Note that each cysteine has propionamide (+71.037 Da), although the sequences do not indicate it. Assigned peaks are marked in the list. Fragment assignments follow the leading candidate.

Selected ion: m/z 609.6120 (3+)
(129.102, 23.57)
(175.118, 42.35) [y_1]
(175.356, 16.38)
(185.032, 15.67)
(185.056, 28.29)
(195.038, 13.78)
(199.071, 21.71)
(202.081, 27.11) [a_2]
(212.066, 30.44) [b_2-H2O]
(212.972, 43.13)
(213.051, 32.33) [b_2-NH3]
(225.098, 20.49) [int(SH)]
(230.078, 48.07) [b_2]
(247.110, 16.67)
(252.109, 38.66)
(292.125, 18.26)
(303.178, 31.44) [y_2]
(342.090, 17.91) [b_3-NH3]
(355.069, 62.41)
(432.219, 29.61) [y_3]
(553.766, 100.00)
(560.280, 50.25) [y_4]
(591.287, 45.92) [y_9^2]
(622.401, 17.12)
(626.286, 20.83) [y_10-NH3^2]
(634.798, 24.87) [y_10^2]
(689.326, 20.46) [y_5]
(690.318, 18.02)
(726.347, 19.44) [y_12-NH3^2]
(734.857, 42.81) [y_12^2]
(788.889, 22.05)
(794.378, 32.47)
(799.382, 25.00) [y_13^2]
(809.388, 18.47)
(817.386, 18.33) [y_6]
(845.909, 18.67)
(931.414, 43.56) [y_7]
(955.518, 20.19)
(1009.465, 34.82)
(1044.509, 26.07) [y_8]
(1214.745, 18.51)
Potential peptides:
  DNESLSHLNQEQEQR: almost certain
Monoisotopic mass: 1825.8191 Da; Intensity explained: 51%; Bond coverage: 12 of 14; Protein match: Golgin A2 (GOLGA2, A0A3Q1LTM9); Location: 522-536; Precursor neutral mass: 1825.814 Da

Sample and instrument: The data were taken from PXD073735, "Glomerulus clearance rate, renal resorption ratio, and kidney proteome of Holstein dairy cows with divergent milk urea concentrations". Taxon: Bos taurus. Digestion enzyme: trypsin. The spectra were recorded on Q Exactive HF.